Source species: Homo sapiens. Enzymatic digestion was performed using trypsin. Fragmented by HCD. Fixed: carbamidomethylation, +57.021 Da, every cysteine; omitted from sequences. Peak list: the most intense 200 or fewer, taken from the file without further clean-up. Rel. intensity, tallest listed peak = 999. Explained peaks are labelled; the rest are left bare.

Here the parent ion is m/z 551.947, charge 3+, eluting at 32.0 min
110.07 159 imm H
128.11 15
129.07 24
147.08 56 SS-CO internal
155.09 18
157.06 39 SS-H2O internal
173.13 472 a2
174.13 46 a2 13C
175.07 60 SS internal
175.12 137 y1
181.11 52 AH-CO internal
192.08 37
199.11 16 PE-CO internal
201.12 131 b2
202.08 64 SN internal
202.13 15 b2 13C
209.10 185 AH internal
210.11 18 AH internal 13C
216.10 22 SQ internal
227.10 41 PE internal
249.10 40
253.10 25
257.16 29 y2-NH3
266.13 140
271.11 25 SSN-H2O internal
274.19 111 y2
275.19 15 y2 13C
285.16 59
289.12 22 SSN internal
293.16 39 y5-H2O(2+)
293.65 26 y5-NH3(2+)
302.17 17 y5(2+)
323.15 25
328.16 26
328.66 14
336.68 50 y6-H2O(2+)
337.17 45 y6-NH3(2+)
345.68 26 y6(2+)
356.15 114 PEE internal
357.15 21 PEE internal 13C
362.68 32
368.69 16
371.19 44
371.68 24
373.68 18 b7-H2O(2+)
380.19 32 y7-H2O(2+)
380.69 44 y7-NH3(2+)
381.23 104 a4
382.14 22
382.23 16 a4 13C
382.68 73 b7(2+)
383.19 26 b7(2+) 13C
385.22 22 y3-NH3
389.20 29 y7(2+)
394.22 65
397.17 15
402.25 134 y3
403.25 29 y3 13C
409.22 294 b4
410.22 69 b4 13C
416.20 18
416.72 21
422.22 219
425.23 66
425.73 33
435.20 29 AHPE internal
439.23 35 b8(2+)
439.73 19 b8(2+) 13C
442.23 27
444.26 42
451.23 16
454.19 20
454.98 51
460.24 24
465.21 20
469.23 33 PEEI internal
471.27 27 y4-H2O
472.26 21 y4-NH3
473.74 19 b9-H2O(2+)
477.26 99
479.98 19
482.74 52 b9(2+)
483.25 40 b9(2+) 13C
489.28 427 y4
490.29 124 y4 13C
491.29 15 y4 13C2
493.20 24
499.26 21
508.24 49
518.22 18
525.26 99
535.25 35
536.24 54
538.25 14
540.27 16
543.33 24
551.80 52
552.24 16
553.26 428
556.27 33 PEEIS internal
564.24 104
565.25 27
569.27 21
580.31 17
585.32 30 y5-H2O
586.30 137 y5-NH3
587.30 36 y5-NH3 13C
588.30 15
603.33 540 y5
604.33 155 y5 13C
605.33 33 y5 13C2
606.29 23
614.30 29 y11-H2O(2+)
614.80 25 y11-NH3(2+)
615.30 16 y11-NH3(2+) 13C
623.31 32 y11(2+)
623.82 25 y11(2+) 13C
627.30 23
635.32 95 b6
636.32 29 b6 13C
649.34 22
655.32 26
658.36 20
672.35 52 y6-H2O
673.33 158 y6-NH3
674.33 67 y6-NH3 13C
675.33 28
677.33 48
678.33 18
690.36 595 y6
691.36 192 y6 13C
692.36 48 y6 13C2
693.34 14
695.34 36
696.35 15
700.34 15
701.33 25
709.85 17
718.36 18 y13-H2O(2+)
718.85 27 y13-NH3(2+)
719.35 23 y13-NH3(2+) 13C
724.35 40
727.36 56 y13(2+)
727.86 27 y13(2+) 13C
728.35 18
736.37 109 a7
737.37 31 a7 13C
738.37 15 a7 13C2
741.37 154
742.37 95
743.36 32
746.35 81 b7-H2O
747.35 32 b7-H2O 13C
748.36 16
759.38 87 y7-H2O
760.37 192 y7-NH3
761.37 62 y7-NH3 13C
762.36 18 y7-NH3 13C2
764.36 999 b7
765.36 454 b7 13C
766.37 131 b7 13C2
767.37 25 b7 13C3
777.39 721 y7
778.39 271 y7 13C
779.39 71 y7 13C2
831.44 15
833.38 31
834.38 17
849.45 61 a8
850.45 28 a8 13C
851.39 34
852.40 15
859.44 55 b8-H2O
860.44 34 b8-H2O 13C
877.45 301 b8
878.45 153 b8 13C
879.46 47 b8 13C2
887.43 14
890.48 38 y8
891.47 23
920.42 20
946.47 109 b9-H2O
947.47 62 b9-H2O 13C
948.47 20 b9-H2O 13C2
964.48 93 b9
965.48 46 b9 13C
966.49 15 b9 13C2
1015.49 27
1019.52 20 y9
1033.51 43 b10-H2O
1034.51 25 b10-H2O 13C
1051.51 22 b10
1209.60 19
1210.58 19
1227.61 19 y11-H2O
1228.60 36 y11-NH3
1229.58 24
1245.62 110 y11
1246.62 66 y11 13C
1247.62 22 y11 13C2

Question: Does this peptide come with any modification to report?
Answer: None.

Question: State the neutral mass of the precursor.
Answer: Neutral mass = 3 × (m/z − 1.00728) = 1652.819 Da.

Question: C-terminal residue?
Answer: Arginine (R)

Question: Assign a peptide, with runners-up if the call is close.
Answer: SIAHPEEISSNSQVR (confident, 99%)

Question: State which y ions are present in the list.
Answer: y1, y2, y3, y4, y5, y6, y7, y8, y9, y11 and y13.

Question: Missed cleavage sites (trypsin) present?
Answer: None.